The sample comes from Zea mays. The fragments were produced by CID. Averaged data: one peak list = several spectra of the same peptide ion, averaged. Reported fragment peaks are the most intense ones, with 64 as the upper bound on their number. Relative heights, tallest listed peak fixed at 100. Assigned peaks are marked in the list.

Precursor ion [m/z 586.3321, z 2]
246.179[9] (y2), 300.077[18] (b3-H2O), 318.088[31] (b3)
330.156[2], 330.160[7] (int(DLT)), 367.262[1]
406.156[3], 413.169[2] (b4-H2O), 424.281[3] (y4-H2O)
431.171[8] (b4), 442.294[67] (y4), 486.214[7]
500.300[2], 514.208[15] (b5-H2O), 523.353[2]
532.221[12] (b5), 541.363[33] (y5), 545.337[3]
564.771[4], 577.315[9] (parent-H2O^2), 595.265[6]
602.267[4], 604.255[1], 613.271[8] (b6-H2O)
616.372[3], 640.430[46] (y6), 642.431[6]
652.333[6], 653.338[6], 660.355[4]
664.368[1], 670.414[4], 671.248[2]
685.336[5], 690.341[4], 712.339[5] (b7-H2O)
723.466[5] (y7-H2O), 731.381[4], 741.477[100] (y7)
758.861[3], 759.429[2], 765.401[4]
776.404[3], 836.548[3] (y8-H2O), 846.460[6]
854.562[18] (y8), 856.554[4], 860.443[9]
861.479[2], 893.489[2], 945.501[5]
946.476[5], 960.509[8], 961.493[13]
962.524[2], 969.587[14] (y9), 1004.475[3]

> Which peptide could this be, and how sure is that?
DSDLTVVPVVK - high

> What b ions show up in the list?
b3, b4 and b5.